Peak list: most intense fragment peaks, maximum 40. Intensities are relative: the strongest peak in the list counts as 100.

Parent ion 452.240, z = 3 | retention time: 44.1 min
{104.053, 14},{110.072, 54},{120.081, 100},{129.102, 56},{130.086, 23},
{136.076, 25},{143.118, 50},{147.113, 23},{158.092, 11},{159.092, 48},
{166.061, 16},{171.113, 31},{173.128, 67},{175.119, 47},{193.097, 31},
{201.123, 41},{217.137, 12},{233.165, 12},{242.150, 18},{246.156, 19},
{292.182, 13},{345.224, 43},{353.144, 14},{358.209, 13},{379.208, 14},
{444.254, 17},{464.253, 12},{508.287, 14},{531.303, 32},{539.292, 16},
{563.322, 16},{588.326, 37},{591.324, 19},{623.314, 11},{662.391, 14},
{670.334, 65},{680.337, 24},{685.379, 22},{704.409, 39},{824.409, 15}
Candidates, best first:
1) MLRPGDPGWVAR (very high)
Chemical formula: C60H95N19O15S
Bond coverage: 7 of 11
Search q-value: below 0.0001
Peak assignments: 175.119 y1 +R | 246.156 y2 +A | 345.224 y3 +V | 531.303 y4 +W | 588.326 y5 +G | 685.379 y6 +P | 201.123 b3^2+ +MLR | 670.334 b6 +PGD | 824.409 b8 +PG | 158.092 y1-NH3 | 217.137 a2 | 104.053 imm. M | 159.092 imm. W

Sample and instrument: The biological source of the sample is Drosophila melanogaster. The protease here was trypsin. How were the spectra acquired? On Q Exactive, using HCD.